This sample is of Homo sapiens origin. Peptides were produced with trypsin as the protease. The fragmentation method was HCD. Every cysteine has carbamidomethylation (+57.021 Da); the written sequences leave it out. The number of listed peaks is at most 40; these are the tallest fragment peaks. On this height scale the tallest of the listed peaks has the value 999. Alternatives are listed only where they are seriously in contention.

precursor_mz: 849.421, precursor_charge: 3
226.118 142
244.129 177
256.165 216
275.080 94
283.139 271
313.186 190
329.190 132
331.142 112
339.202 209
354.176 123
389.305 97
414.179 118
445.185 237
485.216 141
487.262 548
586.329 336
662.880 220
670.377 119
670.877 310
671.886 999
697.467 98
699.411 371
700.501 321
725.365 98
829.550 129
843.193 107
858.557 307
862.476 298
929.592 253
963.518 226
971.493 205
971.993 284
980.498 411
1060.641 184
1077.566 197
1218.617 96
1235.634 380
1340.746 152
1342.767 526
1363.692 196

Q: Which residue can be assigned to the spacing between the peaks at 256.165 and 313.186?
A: The residue mass of glycine (G) is 57.021, which matches the gap of 57.021.

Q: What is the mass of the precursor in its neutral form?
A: 2545.241 Da, found by subtracting 1.00728 from the m/z and multiplying the difference by 3.

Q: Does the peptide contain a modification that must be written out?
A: Yes, the following: carbamylation on the N-terminus.

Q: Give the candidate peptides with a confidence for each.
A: [Carbamyl]-VLGCNPGPMTLQGTNTYLVGTGPR - 0.99

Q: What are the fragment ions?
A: 256.165 [b2], 275.080 [int(CN)], 313.186 [b3], 329.190 [y3], 331.142 [int(LGC)], 445.185 [int(LGCN)], 487.262 [y5], 586.329 [y6], 699.411 [y7], 862.476 [y8], 963.518 [y9], 971.493 [y19-H2O^2+], 971.993 [y19-NH3^2+], 980.498 [y19^2+], 1077.566 [y10], 1218.617 [y12-NH3], 1235.634 [y12], 1363.692 [y13]

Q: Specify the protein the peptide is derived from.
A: Endoribonuclease LACTB2 (LACTB2, Q53H82), residues 18 to 41.

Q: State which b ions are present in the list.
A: b2 and b3.

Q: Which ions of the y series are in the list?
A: y3, y5, y6, y7, y8, y9, y10, y12, y13 and y19.

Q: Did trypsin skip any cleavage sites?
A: Missed sites: 0.